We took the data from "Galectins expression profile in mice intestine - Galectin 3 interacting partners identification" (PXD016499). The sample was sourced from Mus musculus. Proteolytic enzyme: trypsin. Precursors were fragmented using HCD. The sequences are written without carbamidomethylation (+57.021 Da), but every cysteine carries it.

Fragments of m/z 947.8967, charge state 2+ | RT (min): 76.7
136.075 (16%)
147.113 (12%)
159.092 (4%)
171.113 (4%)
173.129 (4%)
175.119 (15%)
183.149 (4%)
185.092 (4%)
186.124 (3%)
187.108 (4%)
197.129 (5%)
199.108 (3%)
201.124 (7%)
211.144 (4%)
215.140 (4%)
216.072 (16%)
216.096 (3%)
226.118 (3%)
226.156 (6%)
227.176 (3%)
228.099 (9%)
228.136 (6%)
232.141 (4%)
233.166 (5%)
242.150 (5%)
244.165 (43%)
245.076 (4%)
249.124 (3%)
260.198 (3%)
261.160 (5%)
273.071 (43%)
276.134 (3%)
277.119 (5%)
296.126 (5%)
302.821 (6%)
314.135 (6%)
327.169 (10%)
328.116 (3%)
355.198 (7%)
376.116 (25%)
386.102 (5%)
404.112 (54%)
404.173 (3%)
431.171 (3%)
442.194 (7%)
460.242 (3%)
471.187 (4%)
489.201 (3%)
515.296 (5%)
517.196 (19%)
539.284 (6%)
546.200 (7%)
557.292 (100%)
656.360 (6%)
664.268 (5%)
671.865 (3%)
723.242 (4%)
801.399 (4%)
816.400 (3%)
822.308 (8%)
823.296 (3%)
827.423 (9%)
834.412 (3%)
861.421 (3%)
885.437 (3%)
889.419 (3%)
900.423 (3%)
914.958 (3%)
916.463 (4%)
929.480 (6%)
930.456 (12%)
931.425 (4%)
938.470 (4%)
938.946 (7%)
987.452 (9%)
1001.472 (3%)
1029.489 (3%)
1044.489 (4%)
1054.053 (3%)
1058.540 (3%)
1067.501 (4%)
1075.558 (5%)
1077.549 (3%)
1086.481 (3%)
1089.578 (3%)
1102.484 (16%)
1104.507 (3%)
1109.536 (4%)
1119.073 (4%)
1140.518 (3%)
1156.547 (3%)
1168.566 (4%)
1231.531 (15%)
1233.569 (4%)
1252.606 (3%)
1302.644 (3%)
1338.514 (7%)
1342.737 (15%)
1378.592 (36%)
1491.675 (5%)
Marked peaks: 147.113 [y1 +K]; 244.165 [y2 +P]; 460.242 [y4 +SE]; 557.292 [y5 +P]; 656.360 [y6 +V]; 827.423 [y8 +GN]; 987.452 [y9 +C]; 1102.484 [y10 +D]; 1231.531 [y11 +E]; 1378.592 [y12 +F]; 1491.675 [y13 +I]; 273.071 [b2 +[Acetyl]-DD]; 404.112 [b3 +M]; 517.196 [b4 +I]; 664.268 [b5 +F]; 226.156 [y2-H2O]; 355.198 [y3-H2O]; 539.284 [y5-H2O]; 386.102 [b3-H2O]; 245.076 [a2]; 376.116 [a3]; 489.201 [a4]; 185.092 [internal-PS]; 197.129 [internal-VP]; 233.166 [internal-IF-CO]; 249.124 [internal-FE-CO]; 261.160 [internal-IF]; 277.119 [internal-FE]; 296.126 [internal-PSE-H2O]; 314.135 [internal-PSE]; 431.171 [internal-CGNV]
ID: [Acetyl]-DDMIFEDCGNVPSEPK (probable)
Mass error: +1.5 ppm; Backbone bonds with an ion: 12 of 15; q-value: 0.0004; Protein match: Sodium/potassium-transporting ATPase subunit beta-1 (Atp1b1, P14094); Organism: Mus musculus; Measured neutral mass: 1893.779 Da